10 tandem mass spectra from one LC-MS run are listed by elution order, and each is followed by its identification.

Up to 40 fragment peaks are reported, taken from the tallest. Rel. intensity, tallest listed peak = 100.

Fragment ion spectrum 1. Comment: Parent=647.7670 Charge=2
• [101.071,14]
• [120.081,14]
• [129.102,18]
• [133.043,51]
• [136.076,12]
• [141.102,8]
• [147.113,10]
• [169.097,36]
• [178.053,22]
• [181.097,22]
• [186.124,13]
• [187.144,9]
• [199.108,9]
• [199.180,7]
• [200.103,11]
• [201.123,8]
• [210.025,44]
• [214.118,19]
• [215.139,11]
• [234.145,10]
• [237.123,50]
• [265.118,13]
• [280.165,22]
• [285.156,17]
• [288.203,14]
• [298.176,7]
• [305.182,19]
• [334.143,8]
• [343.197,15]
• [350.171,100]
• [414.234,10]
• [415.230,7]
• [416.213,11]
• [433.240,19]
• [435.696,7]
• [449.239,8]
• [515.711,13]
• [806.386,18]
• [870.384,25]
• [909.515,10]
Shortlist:
  TYC(cam)PFC(cam)TM(ox)AK - 0.90
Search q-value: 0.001
Protein match: Glutaredoxin domain-containing protein (PLOB_00006825, A0ABN8QMB7)
Annotated peaks:
133.043 → imm. C(cam)
237.123 → a2
870.384 → y7
806.386 → y7-CH4SO
129.102 → y1-H2O
120.081 → imm. F
265.118 → b2
515.711 → y8^2
136.076 → imm. Y
147.113 → y1
201.123 → y2-NH3
435.696 → y7^2

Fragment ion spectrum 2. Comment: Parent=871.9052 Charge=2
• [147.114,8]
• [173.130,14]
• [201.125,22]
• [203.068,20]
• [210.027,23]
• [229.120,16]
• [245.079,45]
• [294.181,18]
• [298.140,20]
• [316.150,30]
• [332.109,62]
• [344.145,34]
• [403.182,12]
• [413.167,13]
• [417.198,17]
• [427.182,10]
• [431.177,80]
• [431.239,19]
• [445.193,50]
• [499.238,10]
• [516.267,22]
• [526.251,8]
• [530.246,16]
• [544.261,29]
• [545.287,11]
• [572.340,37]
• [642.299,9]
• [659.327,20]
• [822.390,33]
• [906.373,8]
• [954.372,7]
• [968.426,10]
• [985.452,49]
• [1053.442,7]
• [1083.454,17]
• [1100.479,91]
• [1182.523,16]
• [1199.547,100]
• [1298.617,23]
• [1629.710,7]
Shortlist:
  ISDEVVDYYNNHFK - 0.99
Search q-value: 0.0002
Protein match: ADF-H domain-containing protein (PLOB_00042993, A0ABN8N3I1)
Annotated peaks:
1199.547 → y9
1100.479 → y8
431.177 → int SDEV
332.109 → int SDE
445.193 → b4
985.452 → y7
245.079 → int DE
344.145 → int DEV
822.390 → y6
316.150 → b3
544.261 → b5
1298.617 → y10
201.125 → b2
516.267 → a5
659.327 → y5
203.068 → int SD
298.140 → b3-H2O
431.239 → y3
294.181 → y2
1083.454 → y8-NH3
417.198 → a4
229.120 → int EV
1182.523 → y9-NH3
173.130 → a2
545.287 → y4
427.182 → b4-H2O
968.426 → y7-NH3
642.299 → y5-NH3
147.114 → y1
526.251 → b5-H2O
1629.710 → y13

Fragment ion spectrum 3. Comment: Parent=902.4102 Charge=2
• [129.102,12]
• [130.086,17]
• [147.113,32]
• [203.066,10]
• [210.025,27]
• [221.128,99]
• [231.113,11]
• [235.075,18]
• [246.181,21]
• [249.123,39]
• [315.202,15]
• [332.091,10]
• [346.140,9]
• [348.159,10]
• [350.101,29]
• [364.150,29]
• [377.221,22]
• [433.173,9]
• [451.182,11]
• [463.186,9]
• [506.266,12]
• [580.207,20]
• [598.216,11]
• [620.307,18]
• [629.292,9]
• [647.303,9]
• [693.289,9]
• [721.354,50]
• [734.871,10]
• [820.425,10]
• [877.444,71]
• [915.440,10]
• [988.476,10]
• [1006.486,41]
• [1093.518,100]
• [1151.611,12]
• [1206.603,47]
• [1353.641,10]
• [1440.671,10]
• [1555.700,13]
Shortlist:
  TFDSM(ox)LSEGVTNEMVK - 0.99
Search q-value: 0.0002
Protein match: Glutathione reductase (PLOB_00003251, A0ABN8QAX1)
Annotated peaks:
1093.518 → y10
221.128 → a2
877.444 → y8
721.354 → y6
1206.603 → y11
1006.486 → y9
249.123 → b2
147.113 → y1
350.101 → int DSM(ox)
364.150 → b3
377.221 → y3
246.181 → y2
580.207 → b5-H2O
235.075 → int SM(ox)
620.307 → y5
130.086 → y1-NH3
1555.700 → y14
129.102 → y1-H2O
506.266 → y4
598.216 → b5
451.182 → b4
231.113 → b2-H2O
1440.671 → y13
988.476 → y9-H2O
820.425 → y7
348.159 → int SM(ox)L
332.091 → int DSM(ox)-H2O
1353.641 → y12
203.066 → int DS
693.289 → b6-H2O
647.303 → b6-CH4SO
433.173 → b4-H2O
346.140 → b3-H2O
463.186 → int DSM(ox)L

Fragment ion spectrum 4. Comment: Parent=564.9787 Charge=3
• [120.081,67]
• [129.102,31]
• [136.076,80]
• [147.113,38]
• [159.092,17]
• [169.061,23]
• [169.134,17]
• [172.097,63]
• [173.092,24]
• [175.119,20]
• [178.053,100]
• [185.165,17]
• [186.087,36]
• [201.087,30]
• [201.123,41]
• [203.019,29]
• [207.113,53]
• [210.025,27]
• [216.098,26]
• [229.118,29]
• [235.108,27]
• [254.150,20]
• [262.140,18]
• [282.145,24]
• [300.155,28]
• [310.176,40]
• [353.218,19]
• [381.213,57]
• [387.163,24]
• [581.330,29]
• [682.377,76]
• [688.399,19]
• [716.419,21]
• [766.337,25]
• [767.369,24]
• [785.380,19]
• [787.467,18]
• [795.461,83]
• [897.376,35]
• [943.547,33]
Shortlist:
  EAVVSQNGLLTTVAYK - 0.99
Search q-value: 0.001
Protein match: glycerol kinase (PLOB_00013614, A0ABN8NG47)
Annotated peaks:
795.461 → y7
136.076 → imm. Y
682.377 → y6
381.213 → y3
310.176 → y2
147.113 → y1
129.102 → y1-H2O
201.087 → b2
581.330 → y5
300.155 → b3
282.145 → b3-H2O
387.163 → int SQNG
767.369 → b8-H2O
173.092 → a2
785.380 → b8

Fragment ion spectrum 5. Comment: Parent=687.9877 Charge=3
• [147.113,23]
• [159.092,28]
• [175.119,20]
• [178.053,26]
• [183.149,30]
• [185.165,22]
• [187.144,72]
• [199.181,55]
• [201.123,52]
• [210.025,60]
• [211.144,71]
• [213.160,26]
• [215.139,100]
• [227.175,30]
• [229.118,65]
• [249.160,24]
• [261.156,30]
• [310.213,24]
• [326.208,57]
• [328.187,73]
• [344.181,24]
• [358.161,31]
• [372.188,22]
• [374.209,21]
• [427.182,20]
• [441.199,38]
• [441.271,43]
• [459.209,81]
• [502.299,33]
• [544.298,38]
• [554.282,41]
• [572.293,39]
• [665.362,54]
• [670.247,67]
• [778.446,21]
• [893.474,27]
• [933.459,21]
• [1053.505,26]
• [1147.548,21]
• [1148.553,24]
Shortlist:
  ESVESSINYC(cam)DIYLQNK - 0.90
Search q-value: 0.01
Protein match: Uncharacterized protein (PLOB_00033633, A0ABN8P0M1)
Annotated peaks:
665.362 → y5
502.299 → y4
261.156 → y2
893.474 → y7
1053.505 → y8
147.113 → y1
372.188 → y3-NH3
778.446 → y6
427.182 → b4-H2O

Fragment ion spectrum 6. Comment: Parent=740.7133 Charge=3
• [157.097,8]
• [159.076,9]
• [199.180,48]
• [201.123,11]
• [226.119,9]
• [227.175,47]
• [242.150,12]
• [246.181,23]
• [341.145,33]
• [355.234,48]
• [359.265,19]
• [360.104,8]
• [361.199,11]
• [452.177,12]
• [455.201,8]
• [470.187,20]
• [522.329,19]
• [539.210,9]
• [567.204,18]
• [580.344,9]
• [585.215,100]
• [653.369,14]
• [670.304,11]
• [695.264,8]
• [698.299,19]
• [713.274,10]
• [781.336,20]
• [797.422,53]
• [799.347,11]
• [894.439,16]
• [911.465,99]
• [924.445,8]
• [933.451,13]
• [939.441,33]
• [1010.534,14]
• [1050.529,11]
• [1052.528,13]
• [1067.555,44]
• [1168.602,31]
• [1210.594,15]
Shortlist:
  ILQPGADEDITGVNGSMYLVK - 0.99
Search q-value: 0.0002
Protein match: Beta/gamma crystallin 'Greek key' domain-containing protein (PLOB_00038349, A0ABN8P776)
Annotated peaks:
585.215 → int PGADED
911.465 → y8
797.422 → y7
355.234 → b3
199.180 → a2
227.175 → b2
1067.555 → y10
341.145 → int PGAD
939.441 → b9
1168.602 → y11
246.181 → y2
470.187 → int PGADE
359.265 → y3
522.329 → y4
894.439 → y8-NH3
1210.594 → b12
653.369 → y5
1010.534 → y9
933.451 → y18^2
1052.528 → b10
242.150 → int LQ
1050.529 → y10-NH3
580.344 → b6
159.076 → int TG
226.119 → int QP
924.445 → y18-H2O^2
157.097 → int GV
360.104 → int DED

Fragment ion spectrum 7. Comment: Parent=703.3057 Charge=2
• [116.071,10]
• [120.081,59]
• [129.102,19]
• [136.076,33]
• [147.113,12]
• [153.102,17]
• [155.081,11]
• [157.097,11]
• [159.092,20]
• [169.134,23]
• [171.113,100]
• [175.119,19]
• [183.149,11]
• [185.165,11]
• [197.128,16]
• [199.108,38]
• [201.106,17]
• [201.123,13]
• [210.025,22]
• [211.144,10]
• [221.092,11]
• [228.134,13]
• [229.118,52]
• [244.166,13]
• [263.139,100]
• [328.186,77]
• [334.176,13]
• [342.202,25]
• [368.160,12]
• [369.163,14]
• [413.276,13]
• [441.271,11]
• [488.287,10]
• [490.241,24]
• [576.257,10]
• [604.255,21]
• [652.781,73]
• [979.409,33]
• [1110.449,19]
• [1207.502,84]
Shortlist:
  TPPMGWMDWER - 0.95
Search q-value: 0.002
Annotated peaks:
171.113 → a2
1207.502 → y9
652.781 → y10^2
199.108 → b2
979.409 → y7
490.241 → y3
604.255 → y9^2
159.092 → imm. W
175.119 → y1
1110.449 → y8

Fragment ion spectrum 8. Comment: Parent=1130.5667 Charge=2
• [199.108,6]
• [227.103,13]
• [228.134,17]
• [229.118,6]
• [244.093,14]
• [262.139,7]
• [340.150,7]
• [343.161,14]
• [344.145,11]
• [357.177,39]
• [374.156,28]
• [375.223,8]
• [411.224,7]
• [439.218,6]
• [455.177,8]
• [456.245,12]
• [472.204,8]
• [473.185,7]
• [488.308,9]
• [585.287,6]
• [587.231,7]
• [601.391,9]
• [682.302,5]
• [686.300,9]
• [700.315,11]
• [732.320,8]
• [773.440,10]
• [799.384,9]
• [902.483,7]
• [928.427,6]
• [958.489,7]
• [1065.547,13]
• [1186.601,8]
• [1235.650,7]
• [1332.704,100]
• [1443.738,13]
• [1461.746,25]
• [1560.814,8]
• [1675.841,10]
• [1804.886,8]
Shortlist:
  INEVEDVEPGLYEGDILLDK - 0.99
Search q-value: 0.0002
Protein match: Metalloendopeptidase (PLOB_00011137, A0ABN8NHQ3)
Annotated peaks:
1332.704 → y12
357.177 → b3
1461.746 → y13
228.134 → b2
343.161 → int NEV
244.093 → int NE
227.103 → int EP
1065.547 → y9
1443.738 → y13-H2O
456.245 → b4
700.315 → b6
344.145 → int VED
773.440 → y7
1675.841 → y15
799.384 → b7
601.391 → y5
488.308 → y4
472.204 → int NEVE
1560.814 → y14
375.223 → y3
1804.886 → y16
262.139 → y2
1235.650 → y11
473.185 → int EVED
902.483 → y8
340.150 → b3-NH3
928.427 → b8
585.287 → b5
229.118 → int EV
439.218 → b4-NH3
199.108 → int EP-CO
682.302 → b6-H2O

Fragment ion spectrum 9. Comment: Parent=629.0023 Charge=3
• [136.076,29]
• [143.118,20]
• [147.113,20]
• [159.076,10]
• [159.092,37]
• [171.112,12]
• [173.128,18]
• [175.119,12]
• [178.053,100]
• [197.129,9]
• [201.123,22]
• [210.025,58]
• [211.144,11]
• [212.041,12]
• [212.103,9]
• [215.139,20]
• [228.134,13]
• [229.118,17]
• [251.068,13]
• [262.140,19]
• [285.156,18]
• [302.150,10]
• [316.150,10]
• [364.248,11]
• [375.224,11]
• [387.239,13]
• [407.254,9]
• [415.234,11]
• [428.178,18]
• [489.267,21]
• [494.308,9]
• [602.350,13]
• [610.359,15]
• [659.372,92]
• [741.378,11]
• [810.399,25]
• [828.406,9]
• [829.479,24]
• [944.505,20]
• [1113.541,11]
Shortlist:
  VPNTDTLSLDGLGINLDK - 0.99
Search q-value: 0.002
Protein match: Glutathione reductase (PLOB_00003251, A0ABN8QAX1)
Annotated peaks:
659.372 → y6
810.399 → b8-H2O
829.479 → y8
489.267 → y4
944.505 → y9
147.113 → y1
262.140 → y2
428.178 → int PNTD
285.156 → int GIN
228.134 → int GLG
602.350 → y5
375.224 → y3
1113.541 → b11
741.378 → b7
316.150 → int SLD
828.406 → b8
197.129 → b2

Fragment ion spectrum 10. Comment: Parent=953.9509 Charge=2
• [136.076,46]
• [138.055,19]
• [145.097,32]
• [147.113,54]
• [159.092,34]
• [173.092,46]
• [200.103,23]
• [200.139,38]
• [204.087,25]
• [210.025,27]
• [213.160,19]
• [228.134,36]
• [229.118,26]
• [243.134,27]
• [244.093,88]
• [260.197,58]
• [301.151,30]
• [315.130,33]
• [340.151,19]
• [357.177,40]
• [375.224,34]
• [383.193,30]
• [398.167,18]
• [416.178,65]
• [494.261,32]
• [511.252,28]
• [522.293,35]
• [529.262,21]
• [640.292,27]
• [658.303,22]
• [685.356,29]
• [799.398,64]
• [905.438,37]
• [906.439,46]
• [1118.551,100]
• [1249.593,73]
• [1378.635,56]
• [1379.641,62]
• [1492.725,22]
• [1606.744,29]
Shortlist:
  TAQDLEMYGVNYFDIK - 0.99
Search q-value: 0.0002
Protein match: FERM domain-containing protein (PLOB_00032309, A0ABN8NYM4)
Annotated peaks:
1118.551 → y9
244.093 → int QD
1249.593 → y10
416.178 → b4
799.398 → y6
1379.641 → y11+i
260.197 → y2
1378.635 → y11
147.113 → y1
136.076 → imm. Y
173.092 → b2
357.177 → int QDL
522.293 → y4
375.224 → y3
315.130 → int AQD
145.097 → a2
301.151 → b3
685.356 → y5
1606.744 → y13
511.252 → b5-H2O
243.134 → int LE
640.292 → b6-H2O
229.118 → int DL
200.103 → int AQ
658.303 → b6
529.262 → b5
398.167 → b4-H2O

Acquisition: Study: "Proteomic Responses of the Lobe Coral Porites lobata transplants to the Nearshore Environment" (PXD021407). Derived from Porites lobata. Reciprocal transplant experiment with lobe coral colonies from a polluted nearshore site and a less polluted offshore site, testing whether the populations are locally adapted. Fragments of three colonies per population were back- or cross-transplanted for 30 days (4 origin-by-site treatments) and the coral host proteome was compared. The sample: material: coral fragment; extract: host S9 post-mitochondrial protein fraction, tryptic digest. Protease: trypsin. Precursors were fragmented using HCD; instrument: Q Exactive.